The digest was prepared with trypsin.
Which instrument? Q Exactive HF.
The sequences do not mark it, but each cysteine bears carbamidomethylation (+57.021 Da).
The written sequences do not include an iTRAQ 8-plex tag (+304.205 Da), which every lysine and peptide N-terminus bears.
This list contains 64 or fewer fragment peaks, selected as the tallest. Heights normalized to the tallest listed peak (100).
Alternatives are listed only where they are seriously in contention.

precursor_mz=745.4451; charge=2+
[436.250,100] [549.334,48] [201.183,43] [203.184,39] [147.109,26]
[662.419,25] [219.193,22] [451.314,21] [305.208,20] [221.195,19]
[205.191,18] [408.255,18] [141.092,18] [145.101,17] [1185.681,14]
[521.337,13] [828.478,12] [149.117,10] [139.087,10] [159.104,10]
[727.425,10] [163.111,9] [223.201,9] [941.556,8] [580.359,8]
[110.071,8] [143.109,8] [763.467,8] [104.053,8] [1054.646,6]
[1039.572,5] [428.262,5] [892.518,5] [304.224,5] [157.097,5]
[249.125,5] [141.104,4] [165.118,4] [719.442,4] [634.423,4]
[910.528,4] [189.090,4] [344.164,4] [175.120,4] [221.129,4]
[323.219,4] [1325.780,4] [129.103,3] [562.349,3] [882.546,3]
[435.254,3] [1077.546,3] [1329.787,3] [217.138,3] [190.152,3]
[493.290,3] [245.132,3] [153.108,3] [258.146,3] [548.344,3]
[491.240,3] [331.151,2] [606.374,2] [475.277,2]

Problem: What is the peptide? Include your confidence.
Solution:
1. MILTFEK - 0.99

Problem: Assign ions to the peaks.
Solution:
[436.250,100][b1+] [549.334,48][b2+] [201.183,43][?] [203.184,39][?] [147.109,26][?]
[662.419,25][b3+] [219.193,22][?] [451.314,21][y1+] [305.208,20][intact tag] [221.195,19][?]
[205.191,18][?] [408.255,18][a1+] [141.092,18][?] [145.101,17][?] [1185.681,14][?]
[521.337,13][a2+] [828.478,12][y4+] [149.117,10][?] [139.087,10][?] [159.104,10][?]
[727.425,10][y3+] [163.111,9][?] [223.201,9][?] [941.556,8][y5+] [580.359,8][y2+]
[110.071,8][?] [143.109,8][?] [763.467,8][b4+] [104.053,8][imm(M)] [1054.646,6][y6+]
[1039.572,5][b6+] [428.262,5][?] [892.518,5][b5-H2O+] [304.224,5][?] [157.097,5][?]
[249.125,5][?] [141.104,4][?] [165.118,4][?] [719.442,4][?] [634.423,4][a3+]
[910.528,4][b5+] [189.090,4][?] [344.164,4][?] [175.120,4][?] [221.129,4][?]
[323.219,4][?] [1325.780,4][?] [129.103,3][?] [562.349,3][y2-H2O+] [882.546,3][?]
[435.254,3][?] [1077.546,3][?] [1329.787,3][?] [217.138,3][?] [190.152,3][?]
[493.290,3][?] [245.132,3][?] [153.108,3][?] [258.146,3][?] [548.344,3][?]
[491.240,3][?] [331.151,2][?] [606.374,2][?] [475.277,2][?]

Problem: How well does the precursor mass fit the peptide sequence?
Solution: The computed m/z is 745.4490; the error is therefore -5.3 ppm.

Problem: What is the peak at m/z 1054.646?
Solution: The ion y6+ gives the peak at m/z 1054.646; it corresponds to the last 6 residues (ILTFEK), charge 1+.